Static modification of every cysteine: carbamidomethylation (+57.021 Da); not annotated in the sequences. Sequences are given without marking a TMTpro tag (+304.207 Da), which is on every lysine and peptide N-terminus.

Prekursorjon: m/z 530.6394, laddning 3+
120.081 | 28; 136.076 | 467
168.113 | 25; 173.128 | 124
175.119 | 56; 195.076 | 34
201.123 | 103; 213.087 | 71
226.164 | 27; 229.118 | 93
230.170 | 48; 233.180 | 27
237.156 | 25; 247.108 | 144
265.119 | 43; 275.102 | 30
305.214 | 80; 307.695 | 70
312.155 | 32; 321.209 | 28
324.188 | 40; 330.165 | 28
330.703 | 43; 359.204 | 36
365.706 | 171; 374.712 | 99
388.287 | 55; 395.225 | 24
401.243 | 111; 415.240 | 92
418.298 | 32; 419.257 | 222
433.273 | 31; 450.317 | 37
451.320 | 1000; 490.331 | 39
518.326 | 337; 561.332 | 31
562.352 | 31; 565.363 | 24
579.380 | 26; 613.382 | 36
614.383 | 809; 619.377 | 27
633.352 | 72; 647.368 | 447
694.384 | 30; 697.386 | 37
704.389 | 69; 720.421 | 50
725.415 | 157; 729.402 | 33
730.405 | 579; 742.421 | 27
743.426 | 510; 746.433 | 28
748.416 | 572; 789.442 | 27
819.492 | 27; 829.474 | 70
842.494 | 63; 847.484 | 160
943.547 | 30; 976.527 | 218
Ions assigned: y1 +K 451.320 | y1^2 226.164 | y2 +Y 614.383 | y2^2 307.695 | y3 +E 743.426 | y4 +V 842.494 | y5 +T 943.547 | b1 +N 419.257 | b2 +V 518.326 | b3 +E 647.368 | b4 +T 748.416 | b5 +V 847.484 | b6 +E 976.527 | y3-18 725.415 | b4-18 730.405 | b5-18 829.474 | a2 490.331 | a3 619.377 | a4 720.421 | a5 819.492 | internal-TV-28 173.128 | internal-TV 201.123 | internal-VE 229.118 | internal-VET-18 312.155 | internal-VET 330.165 | imm. Y 136.076 | tag ion 305.214
Match: NVETVEYK [0.99]
Modifications: only the fixed ones
Molecular formula: C59[13C]14H118N12[15N]4O22
Calculated mass: 1588.8958 Da
Intensity explained: 78%
Bond coverage: 7 of 7
Precursor neutral mass: 1588.896 Da
Order not shown by the fragments: none

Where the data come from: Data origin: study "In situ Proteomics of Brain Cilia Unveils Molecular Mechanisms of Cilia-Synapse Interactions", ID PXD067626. Sample organism: Mus musculus. The sample: extract: streptavidin-enriched biotinylated proteins; fraction: fraction 4. Protease for the digest: trypsin. Precursors were fragmented using HCD.